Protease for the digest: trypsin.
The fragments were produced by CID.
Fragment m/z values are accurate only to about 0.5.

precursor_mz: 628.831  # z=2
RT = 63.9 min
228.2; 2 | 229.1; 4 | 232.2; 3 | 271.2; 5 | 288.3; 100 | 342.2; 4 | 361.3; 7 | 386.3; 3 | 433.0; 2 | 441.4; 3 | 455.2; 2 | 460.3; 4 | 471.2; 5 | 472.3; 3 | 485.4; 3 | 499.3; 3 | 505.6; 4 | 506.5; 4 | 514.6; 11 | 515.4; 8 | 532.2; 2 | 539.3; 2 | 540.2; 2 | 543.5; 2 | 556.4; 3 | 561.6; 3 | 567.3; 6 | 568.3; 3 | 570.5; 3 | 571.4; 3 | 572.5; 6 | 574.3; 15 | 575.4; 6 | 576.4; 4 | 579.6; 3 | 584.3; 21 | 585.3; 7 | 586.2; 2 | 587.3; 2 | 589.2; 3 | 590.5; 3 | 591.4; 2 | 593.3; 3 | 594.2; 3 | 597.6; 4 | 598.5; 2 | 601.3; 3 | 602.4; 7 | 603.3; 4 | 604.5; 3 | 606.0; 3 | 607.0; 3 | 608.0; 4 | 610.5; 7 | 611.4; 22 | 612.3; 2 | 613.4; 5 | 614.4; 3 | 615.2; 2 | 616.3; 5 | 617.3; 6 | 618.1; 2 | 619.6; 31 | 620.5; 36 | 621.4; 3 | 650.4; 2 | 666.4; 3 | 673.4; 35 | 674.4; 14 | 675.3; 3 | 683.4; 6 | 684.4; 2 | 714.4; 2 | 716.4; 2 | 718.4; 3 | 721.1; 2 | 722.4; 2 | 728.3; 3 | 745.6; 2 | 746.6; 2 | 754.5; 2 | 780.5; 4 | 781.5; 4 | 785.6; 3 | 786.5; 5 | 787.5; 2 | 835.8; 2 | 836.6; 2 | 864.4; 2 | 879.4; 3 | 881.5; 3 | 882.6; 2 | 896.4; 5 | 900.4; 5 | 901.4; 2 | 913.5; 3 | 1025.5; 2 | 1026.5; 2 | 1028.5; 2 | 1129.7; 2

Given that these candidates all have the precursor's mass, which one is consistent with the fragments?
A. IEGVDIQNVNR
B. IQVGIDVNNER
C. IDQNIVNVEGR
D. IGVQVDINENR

Option C, IDQNIVNVEGR. b and y ions matched: 2 for A, 3 for B, 16 for C and 4 for D.

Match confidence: 99%
Fragment annotation:
b2	229.1
y2	232.2
y3	361.3
y4	460.3
b4	471.2
y9^2	514.6
b5-NH3	567.3
b5-NH3 iso1	568.3
y5	574.3
y5 iso1	575.4
b5	584.3
b5 iso1	585.3
p-H2O^2	619.6
b6-NH3	666.4
y6	673.4
y6 iso1	674.4
b6	683.4
b6 iso1	684.4
b7-NH3	780.5
y7	786.5
y7 iso1	787.5
y8	900.4
y8 iso1	901.4
b9	1025.5
y9	1028.5